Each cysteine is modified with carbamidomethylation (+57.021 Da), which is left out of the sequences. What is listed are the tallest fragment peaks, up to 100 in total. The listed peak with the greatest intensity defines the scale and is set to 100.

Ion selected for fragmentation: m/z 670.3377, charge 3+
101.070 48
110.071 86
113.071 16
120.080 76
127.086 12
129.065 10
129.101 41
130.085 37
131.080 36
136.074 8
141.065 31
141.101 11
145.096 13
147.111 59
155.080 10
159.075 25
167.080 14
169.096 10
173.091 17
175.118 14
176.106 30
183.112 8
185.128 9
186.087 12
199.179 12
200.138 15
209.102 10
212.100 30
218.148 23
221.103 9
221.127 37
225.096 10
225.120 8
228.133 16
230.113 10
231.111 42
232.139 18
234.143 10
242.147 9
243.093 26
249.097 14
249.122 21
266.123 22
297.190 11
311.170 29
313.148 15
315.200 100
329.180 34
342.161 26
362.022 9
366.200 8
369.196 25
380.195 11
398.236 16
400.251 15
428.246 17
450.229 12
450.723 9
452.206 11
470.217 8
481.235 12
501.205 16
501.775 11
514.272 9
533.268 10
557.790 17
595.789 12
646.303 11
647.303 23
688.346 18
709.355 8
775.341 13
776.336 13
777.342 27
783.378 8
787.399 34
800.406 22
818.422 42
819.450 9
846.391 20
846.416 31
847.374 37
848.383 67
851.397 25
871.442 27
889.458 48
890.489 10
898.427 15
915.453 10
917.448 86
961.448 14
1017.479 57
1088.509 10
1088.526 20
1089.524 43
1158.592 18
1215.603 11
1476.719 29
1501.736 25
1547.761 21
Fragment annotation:
- 147.111: y1
- 218.148: y2
- 315.200: y3
- 533.268: y5
- 647.303: y6
- 851.397: y8
- 783.378: y14 2+
- 159.075: b2
- 230.113: b3
- 709.355: b7
- 846.416: b8
- 917.448: b9
- 1158.592: b11
- 1215.603: b12
- 1476.719: b14
- 1547.761: b15
- 129.101: y1-H2O
- 130.085: y1-NH3
- 200.138: y2-H2O
- 297.190: y3-H2O
- 398.236: y4-CH4SO
- 777.342: y7-NH3
- 787.399: y8-CH4SO
- 915.453: y9-CH4SO
- 141.065: b2-H2O
- 212.100: b3-H2O
- 313.148: b4-H2O
- 450.229: b9-H2O 2+
- 450.723: b9-NH3 2+
- 131.080: a2
- 818.422: a8
- 889.458: a9
- 101.070: immonium Q
- 110.071: immonium H
- 120.080: immonium F
Candidates, best first:
  GTATLHQHALQGFNAM[Oxidation]PAK, tentative
  GTATLHQHAIQGFNAM[Oxidation]PAK, tentative
I/L variants: identical fragment masses.
Neutral mass: 2007.991 Da

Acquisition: The proteins underwent trypsin digestion. MS/MS acquired on Q Exactive. Where isotope peaks gave a fragment's charge, it was converted to its singly charged m/z.